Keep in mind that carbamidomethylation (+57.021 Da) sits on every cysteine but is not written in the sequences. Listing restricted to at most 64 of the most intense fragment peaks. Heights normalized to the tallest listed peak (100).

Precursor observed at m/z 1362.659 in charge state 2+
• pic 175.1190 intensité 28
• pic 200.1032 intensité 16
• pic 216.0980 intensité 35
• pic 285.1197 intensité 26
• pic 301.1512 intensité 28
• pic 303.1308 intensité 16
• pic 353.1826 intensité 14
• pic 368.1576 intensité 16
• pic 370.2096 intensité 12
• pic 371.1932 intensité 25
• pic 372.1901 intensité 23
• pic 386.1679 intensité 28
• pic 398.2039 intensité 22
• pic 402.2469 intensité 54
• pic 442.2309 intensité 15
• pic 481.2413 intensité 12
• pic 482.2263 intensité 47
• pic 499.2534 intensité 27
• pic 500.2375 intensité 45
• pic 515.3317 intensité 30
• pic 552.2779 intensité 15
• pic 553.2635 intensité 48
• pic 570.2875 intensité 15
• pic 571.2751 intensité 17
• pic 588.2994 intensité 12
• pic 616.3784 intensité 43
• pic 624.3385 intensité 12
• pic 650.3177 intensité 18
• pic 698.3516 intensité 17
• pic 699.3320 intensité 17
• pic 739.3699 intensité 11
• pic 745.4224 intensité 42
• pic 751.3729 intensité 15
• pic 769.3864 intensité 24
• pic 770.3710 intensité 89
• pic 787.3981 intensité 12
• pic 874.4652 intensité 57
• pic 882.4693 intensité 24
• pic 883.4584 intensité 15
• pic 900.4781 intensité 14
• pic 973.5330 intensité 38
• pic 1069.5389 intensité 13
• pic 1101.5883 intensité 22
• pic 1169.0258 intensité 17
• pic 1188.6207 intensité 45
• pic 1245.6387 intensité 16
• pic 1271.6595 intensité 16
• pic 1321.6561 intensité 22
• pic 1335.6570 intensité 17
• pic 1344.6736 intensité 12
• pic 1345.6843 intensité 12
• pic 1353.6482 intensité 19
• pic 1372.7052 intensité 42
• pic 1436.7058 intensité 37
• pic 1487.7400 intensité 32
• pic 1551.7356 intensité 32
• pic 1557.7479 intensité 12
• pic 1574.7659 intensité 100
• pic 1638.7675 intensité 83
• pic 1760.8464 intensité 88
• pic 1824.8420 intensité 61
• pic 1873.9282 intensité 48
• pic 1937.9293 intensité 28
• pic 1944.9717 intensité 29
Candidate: QSSITAQALWSDTM(+15.99)SQVEETLGGLR (prob. 0.50) / QSSITAQAIWSDTM(+15.99)SQVEETLGGLR (prob. 0.50)
Observed mass: 2723.303 Da
Peak assignments, taking the likeliest candidate:
mz,ion
175.1190,y1
200.1032,internal AQ
216.0980,b2
285.1197,b3-H2O
301.1512,internal TAQ
303.1308,b3
372.1901,internal TAQA
398.2039,b4-H2O
402.2469,y4
499.2534,b5-H2O
500.2375,b5-NH3
515.3317,y5
570.2875,b6-H2O
571.2751,b6-NH3
588.2994,b6
616.3784,y6
698.3516,b7-H2O
699.3320,b7-NH3
745.4224,y7
769.3864,b8-H2O
770.3710,b8-NH3
787.3981,b8
874.4652,y8
882.4693,b9-H2O
883.4584,b9-NH3
900.4781,b9
973.5330,y9
1069.5389,b10-NH3
1101.5883,y10
1188.6207,y11
1271.6595,y12-CH4SO
1335.6570,y12
1353.6482,precursor-H2O++
1372.7052,y13-CH4SO
1436.7058,y13
1487.7400,y14-CH4SO
1551.7356,y14
1574.7659,y15-CH4SO
1638.7675,y15
1760.8464,y16-CH4SO
1824.8420,y16
1873.9282,y17-CH4SO
1937.9293,y17
1944.9717,y18-CH4SO

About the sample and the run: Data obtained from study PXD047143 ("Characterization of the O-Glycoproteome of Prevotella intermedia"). The analysed material came from Prevotella intermedia ATCC 25611 = DSM 20706. Cleaved with trypsin. MS instrument: Orbitrap Fusion Lumos.